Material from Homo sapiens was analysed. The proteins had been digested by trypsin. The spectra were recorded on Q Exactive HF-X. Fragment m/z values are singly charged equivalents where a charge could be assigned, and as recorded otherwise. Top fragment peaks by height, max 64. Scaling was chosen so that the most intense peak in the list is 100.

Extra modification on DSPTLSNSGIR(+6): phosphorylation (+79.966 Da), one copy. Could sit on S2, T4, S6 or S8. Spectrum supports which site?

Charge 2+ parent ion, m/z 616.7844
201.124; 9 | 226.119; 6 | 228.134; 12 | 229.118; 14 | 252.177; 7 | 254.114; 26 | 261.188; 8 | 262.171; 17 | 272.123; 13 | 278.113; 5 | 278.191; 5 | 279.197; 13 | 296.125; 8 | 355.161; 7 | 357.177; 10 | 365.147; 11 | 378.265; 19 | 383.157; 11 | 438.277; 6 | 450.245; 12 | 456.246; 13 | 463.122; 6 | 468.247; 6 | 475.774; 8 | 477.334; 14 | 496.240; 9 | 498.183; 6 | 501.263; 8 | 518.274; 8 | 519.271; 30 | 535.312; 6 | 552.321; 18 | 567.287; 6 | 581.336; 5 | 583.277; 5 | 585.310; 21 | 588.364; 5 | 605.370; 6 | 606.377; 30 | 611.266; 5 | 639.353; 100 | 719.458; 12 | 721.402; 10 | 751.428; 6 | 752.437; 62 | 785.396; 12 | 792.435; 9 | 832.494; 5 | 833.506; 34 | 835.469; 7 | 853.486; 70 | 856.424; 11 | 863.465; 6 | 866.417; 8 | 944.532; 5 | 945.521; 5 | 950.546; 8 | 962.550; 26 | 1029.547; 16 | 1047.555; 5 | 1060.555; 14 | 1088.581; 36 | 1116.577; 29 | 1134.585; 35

Site = S2; peptide = DS(ph)PTLSNSGIR(+6). The ion evidence from y9^2 at 475.774, y8 at 853.486 and y9 at 950.546 matches a modified S2 and not a modification on T4. The assignment to S2 agrees with y6 at 639.353, y7 at 752.437 and y8 at 853.486, while the assignment to S6 does not. The signal assigned to y6 at 639.353, y7 at 752.437 and y8 at 853.486 is compatible with S2 and not with S8.

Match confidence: 99%
Marked peaks: 639.35 -> y6, 853.49 -> y8, 752.44 -> y7, 552.32 -> y5, 383.16 -> b4-H3PO4, 496.24 -> b5-H3PO4, 950.55 -> y9, 475.77 -> y9^2, 835.47 -> y8-H2O, 463.12 -> b4-H2O, 438.28 -> y4, 583.28 -> b6-H3PO4